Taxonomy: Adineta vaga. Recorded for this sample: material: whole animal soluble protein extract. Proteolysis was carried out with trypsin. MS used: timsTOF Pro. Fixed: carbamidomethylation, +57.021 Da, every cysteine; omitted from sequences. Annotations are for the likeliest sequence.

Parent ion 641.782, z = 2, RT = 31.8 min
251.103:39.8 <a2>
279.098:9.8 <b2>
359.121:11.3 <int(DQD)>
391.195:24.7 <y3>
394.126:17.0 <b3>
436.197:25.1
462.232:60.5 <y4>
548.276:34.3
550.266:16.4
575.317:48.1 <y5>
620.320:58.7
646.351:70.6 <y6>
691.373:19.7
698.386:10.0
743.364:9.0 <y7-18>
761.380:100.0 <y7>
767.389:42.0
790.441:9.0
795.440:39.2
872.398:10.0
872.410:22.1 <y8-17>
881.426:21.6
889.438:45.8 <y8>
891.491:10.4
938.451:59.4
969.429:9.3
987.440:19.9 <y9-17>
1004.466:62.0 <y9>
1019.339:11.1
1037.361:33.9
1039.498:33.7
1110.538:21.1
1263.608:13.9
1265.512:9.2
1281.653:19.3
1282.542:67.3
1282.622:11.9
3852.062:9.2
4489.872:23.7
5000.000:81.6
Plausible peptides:
- DYDQDALATDR (confidence 99%)
PTMs: none
Share of listed intensity explained: 44%
Backbone bonds with an ion: 7 of 10
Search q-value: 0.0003
Protein match: Hyaluronan/mRNA-binding protein domain-containing protein (EDS130_LOCUS14630, A0A816EG21)
Observed mass: 1281.549 Da